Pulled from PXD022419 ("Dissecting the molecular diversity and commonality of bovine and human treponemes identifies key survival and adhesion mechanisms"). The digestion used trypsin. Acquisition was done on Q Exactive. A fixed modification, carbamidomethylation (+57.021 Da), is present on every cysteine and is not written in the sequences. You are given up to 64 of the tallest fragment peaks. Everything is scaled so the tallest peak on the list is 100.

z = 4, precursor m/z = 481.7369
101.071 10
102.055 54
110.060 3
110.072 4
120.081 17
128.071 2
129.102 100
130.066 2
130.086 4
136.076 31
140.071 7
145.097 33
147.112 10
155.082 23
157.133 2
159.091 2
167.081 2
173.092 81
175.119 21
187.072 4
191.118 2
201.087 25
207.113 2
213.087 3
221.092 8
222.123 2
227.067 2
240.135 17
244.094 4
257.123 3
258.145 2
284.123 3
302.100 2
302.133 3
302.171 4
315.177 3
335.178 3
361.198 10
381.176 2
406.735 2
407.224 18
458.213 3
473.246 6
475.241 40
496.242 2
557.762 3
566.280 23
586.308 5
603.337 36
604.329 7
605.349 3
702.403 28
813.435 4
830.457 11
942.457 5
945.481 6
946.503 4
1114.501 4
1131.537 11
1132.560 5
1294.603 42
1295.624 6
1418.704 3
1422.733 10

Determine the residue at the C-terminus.
Arginine (R)

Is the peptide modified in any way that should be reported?
None to report.

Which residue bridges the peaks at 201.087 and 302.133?
The gap equals 101.046 and corresponds to threonine (T), which has a residue mass of 101.048.

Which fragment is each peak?
y1 +R 175.12 | y2 +W 361.20 | y3 +N 475.24 | y4 +K 603.34 | y4^2+ 302.17 | y5 +V 702.40 | y6 +Q 830.46 | y7 +D 945.48 | y7^2+ 473.25 | y9 +GE 1131.54 | y9^2+ 566.28 | y10 +Y 1294.60 | b2 +AE 201.09 | b3 +T 302.13 | y3-NH3 458.21 | y4-NH3 586.31 | y6-NH3 813.44 | y6-NH3^2+ 407.22 | y9-NH3^2+ 557.76 | b3-H2O 284.12 | a2 173.09 | int GE 187.07 | int YG 221.09 | int EK-H2O 240.14 | int DQ 244.09 | int EK 258.15 | int GED 302.10 | Q immonium 101.07 | E immonium 102.06 | Y immonium 136.08 | W immonium 159.09

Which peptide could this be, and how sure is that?
#1 AETAEKYGEDQVKNWR [very strong]

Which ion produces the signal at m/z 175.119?
m/z 175.119, ion y1, the last residue (R), charge 1+.

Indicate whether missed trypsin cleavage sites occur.
Missed cleavages: 2; C-terminal to K6 and K13.

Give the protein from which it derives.
2,3-bisphosphoglycerate-dependent phosphoglycerate mutase (gpmA, A0A0B7GTS8, Treponema phagedenis), residues 98 to 113.

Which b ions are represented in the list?
b2 and b3.